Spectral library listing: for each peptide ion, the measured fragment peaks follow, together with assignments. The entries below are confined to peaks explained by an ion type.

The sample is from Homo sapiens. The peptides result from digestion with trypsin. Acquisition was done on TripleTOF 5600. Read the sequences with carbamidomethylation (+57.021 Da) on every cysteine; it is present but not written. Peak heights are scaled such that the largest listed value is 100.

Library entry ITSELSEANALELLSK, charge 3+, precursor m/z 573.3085
86.096, int 48 [immonium L/I]
187.143, int 23 [a2]
189.087, int 12 [int. TS]
199.072, int 12 [int. SE-H2O]
215.140, int 23 [b2]
217.083, int 22 [int. SE]
234.148, int 31 [y2]
347.224, int 16 [y3]
431.222, int 20 [b4]
544.296, int 26 [b5]
571.335, int 11 [y5-H2O]
589.354, int 100 [y5]
613.315, int 31 [b6-H2O]
702.444, int 74 [y6]
742.374, int 30 [b7-H2O]
760.380, int 20 [b7]
773.477, int 29 [y7]
887.514, int 33 [y8]
945.438, int 12 [b9]
958.542, int 13 [y9]
1016.474, int 10 [b10]
1174.651, int 17 [y11]
Chance of being right: 0.99